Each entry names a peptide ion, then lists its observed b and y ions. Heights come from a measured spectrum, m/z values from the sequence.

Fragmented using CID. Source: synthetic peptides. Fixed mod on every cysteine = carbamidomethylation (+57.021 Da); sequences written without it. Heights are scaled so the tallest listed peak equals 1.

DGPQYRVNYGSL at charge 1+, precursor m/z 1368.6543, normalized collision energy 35
971.495   0.010 "y8"
1196.606   0.010 "y10"
1237.560   0.020 "b11"
1253.627   1.000 "y11"

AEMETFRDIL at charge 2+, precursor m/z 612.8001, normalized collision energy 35
201.087   0.082 "b2"
245.186   0.016 "y2"
332.127   0.033 "b3"
433.197   0.049 "b7²⁺"
447.240   0.049 "y7²⁺"
461.170   0.066 "b4"
490.711   0.180 "b8²⁺"
512.760   0.229 "y8²⁺"
516.314   0.098 "y4"
547.253   1.000 "b9²⁺"
562.218   0.066 "b5"
577.282   0.016 "y9²⁺"
663.382   0.148 "y5"
709.286   0.033 "b6"
764.430   0.180 "y6"
865.387   0.115 "b7"
893.473   0.131 "y7"
980.414   0.246 "b8"
1024.513   0.115 "y8"
1093.498   0.164 "b9"

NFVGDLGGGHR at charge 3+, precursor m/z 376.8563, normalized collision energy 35
175.119   0.020 "y1"
242.125   0.010 "y5²⁺"
262.119   0.160 "b2"
298.667   0.080 "y6²⁺"
361.187   0.060 "b3"
384.691   0.400 "y8²⁺"
426.221   0.020 "y4"
434.225   1.000 "y9²⁺"
483.242   0.030 "y5"
507.759   0.030 "y10²⁺"

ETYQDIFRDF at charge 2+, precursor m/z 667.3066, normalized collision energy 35
281.113   0.120 "y2"
437.214   0.350 "y3"
470.730   0.030 "y7²⁺"
522.219   0.020 "b4"
527.254   0.040 "b8²⁺"
552.261   0.140 "y8²⁺"
584.283   1.000 "y4"
602.785   0.040 "y9²⁺"
637.246   0.040 "b5"
697.367   0.120 "y5"
750.330   0.070 "b6"
812.394   0.210 "y6"
897.399   0.040 "b7"
940.452   0.080 "y7"
1053.500   0.130 "b8"
1103.516   0.050 "y8"
1168.527   0.040 "b9"

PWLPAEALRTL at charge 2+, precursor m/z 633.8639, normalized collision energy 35
284.139   0.330 "b2"
389.251   0.030 "y3"
397.223   0.240 "b3"
435.756   0.020 "y8²⁺"
492.298   0.070 "y9²⁺"
494.276   0.010 "b4"
502.335   0.030 "y4"
517.793   0.040 "b9²⁺"
565.313   0.020 "b5"
568.317   0.130 "b10²⁺"
573.372   0.030 "y5"
694.356   0.020 "b6"
702.414   0.020 "y6"
765.393   0.010 "b7"
773.452   0.020 "y7"
870.504   1.000 "y8"
878.477   0.020 "b8"
983.588   0.200 "y9"
1169.668   0.010 "y10"

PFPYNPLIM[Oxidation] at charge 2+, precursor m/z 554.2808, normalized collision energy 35
166.053   0.140 "y1"
245.128   0.040 "b2"
279.137   0.190 "y2"
342.181   0.020 "b3"
392.221   0.040 "y3"
489.274   1.000 "y4"
505.245   0.110 "b4"
603.317   0.110 "y5"
619.287   0.770 "b5"
716.340   0.040 "b6"
766.380   0.010 "y6"
829.424   0.260 "b7"
863.433   0.070 "y7"
942.508   0.570 "b8"

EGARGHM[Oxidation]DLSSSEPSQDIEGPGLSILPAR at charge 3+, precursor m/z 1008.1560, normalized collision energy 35
343.209   0.210 "y3"
414.210   0.020 "b4"
435.680   0.030 "b8²⁺"
456.293   0.200 "y4"
462.287   0.020 "y9²⁺"
471.231   0.020 "b5"
490.798   0.030 "y10²⁺"
492.222   0.040 "b9²⁺"
535.738   0.040 "b10²⁺"
555.319   0.020 "y11²⁺"
569.377   0.090 "y5"
579.254   0.010 "b11²⁺"
608.290   0.090 "b6"
622.770   0.020 "b12²⁺"
656.409   0.440 "y6"
669.375   0.080 "y13²⁺"
687.291   0.200 "b13²⁺"
733.404   0.020 "y14²⁺"
735.818   0.040 "b14²⁺"
755.325   0.060 "b7"
769.493   0.060 "y7"
776.920   0.010 "y15²⁺"
779.334   0.040 "b15²⁺"
825.446   0.800 "y16²⁺"
826.515   0.220 "y8"
843.363   0.170 "b16²⁺"
870.352   0.160 "b8"
889.968   0.030 "y17²⁺"
900.876   0.480 "b17²⁺"
923.567   0.550 "y9"
933.484   0.060 "y18²⁺"
957.418   0.530 "b18²⁺"
977.000   0.120 "y19²⁺"
980.589   1.000 "y10"
983.436   0.180 "b9"
1020.516   0.020 "y20²⁺"
1021.940   0.220 "b19²⁺"
1050.450   0.390 "b20²⁺"
1070.468   0.080 "b10"
1077.058   0.060 "y21²⁺"
1098.977   0.020 "b21²⁺"
1109.631   0.660 "y11"
1127.487   0.060 "b22²⁺"
1134.571   0.020 "y22²⁺"
1157.500   0.050 "b11"
1184.030   0.310 "b23²⁺"
1208.089   0.020 "y23²⁺"
1222.715   0.270 "y12"
1227.546   0.090 "b24²⁺"
1244.532   0.070 "b12"
1276.619   0.150 "y24²⁺"
1284.088   0.190 "b25²⁺"
1305.129   0.020 "y25²⁺"
1337.742   0.210 "y13"
1340.630   0.630 "b26²⁺"
1373.575   0.510 "b13"
1389.156   0.030 "b27²⁺"
1418.698   0.010 "y27²⁺"
1424.675   0.060 "b28²⁺"
1447.209   0.010 "y28²⁺"
1465.801   0.040 "y14"
1552.833   0.030 "y15"
1557.660   0.010 "b15"
1649.886   0.260 "y16"
1685.718   0.020 "b16"
1778.928   0.030 "y17"

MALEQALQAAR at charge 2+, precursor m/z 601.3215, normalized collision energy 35
175.119   0.090 "y1"
203.085   0.100 "b2"
246.156   0.170 "y2"
316.169   0.190 "b3"
317.193   0.470 "y3"
445.212   0.850 "b4"
500.283   0.380 "y9²⁺"
535.801   0.070 "y10²⁺"
558.336   0.500 "y5"
573.270   0.190 "b5"
629.373   0.530 "y6"
644.307   0.230 "b6"
757.391   1.000 "b7"
885.450   0.270 "b8"
886.474   0.550 "y8"
956.487   0.190 "b9"
999.558   0.190 "y9"
1027.524   0.250 "b10"
1070.595   0.040 "y10"

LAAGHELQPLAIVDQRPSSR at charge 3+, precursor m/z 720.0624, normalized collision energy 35
223.622   0.010 "y4²⁺"
301.672   0.010 "y5²⁺"
349.183   0.020 "y3"
365.701   0.880 "y6²⁺"
423.215   0.040 "y7²⁺"
446.236   0.160 "y4"
450.246   0.150 "b5"
459.246   0.010 "b9²⁺"
472.749   0.020 "y8²⁺"
515.788   0.010 "b10²⁺"
529.291   0.040 "y9²⁺"
551.306   0.070 "b11²⁺"
564.810   0.030 "y10²⁺"
579.289   0.230 "b6"
602.337   0.020 "y5"
607.848   0.020 "b12²⁺"
621.352   0.060 "y11²⁺"
657.382   0.030 "b13²⁺"
669.878   0.670 "y12²⁺"
692.373   0.180 "b7"
714.896   0.020 "b14²⁺"
730.395   0.280 "y6"
733.907   0.220 "y13²⁺"
790.449   1.000 "y14²⁺"
820.431   0.180 "b8"
854.971   0.930 "y15²⁺"
856.976   0.090 "b16²⁺"
923.500   0.240 "y16²⁺"
944.491   0.030 "y8"
952.011   0.280 "y17²⁺"
987.529   0.210 "y18²⁺"
992.534   0.020 "b19²⁺"
1023.048   0.040 "y19²⁺"
1030.568   0.020 "b10"
1057.575   0.010 "y9"
1101.605   0.030 "b11"
1214.689   0.020 "b12"
1428.785   0.170 "b14"

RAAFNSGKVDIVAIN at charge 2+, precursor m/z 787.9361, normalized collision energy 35
299.183   0.030 "b3"
416.250   0.020 "y4"
446.251   0.060 "b4"
466.259   0.050 "b9²⁺"
523.773   0.140 "b10²⁺"
529.334   0.030 "y5"
560.294   0.110 "b5"
580.315   0.180 "b11²⁺"
629.849   0.270 "b12²⁺"
638.848   0.040 "y12²⁺"
647.326   0.100 "b6"
665.367   0.510 "b13²⁺"
704.347   0.100 "b7"
709.886   0.010 "y14²⁺"
721.909   1.000 "b14²⁺"
743.430   0.030 "y7"
832.442   0.160 "b8"
931.511   0.250 "b9"
1015.578   0.010 "y10"
1046.538   0.200 "b10"
1129.621   0.010 "y11"
1159.622   0.140 "b11"
1258.690   0.100 "b12"
1329.727   0.030 "b13"